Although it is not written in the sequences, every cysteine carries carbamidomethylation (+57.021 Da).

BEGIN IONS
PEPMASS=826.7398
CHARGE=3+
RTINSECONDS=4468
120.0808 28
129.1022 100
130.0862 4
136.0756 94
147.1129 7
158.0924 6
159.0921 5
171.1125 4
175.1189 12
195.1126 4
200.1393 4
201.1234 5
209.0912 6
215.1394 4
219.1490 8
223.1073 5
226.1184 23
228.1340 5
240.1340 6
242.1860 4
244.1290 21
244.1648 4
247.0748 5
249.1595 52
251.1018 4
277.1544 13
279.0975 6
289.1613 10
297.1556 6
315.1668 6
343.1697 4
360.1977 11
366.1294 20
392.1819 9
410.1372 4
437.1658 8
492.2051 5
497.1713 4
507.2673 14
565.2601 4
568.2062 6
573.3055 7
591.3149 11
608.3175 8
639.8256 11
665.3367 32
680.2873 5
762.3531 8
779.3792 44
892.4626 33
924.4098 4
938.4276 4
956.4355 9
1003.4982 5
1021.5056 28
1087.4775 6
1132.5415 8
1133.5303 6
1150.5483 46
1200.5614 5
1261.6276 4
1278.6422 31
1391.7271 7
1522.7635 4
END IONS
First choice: YLDKASYDMIKEELNGTFAGGR
Certainty: confident, 99%
Modified residues: none
Theoretical neutral mass: 2477.1897 Da
Precursor mass error: +3.2 ppm
Backbone bonds with an ion: 16 of 21
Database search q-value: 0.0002
Neutral mass: 2477.198 Da
Order not shown by the fragments: Y1-L2, K4-A5, S6-D8
Fragment assignments: y1 175.12, y3 289.16, y4 360.20, y5 507.27, y6 608.32, y7 665.34, y8 779.38, y9 892.46, y10 1021.51, y11 1150.55, y12 1278.64, y12++ 639.83, y13 1391.73, y14 1522.76, b2 277.15, b3 392.18, b5 591.31, b8 956.44, b9 1087.48, b10 1200.56, y1-NH3 158.09, y4-NH3 343.17, y8-NH3 762.35, y10-H2O 1003.50, y11-H2O 1132.54, y11-NH3 1133.53, y12-NH3 1261.63, b5-H2O 573.31, b8-H2O 938.43, a2 249.16, internal KA 200.14, internal SY-CO 223.11, internal LN 228.13, internal IK 242.19, internal DK 244.13, internal DM 247.07, internal SY 251.10, internal YD 279.10, internal DKA 315.17, internal SYD 366.13, internal YDM 410.14, internal ASYD 437.17, internal SYDM 497.17, immonium F 120.08, immonium Y 136.08

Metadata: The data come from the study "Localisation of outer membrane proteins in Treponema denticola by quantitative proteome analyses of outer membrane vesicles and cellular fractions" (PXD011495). organism=Treponema denticola ATCC 35405. Recorded for this sample: strain: ATCC 35405. Protease for the digest: trypsin. The instrument was Q Exactive.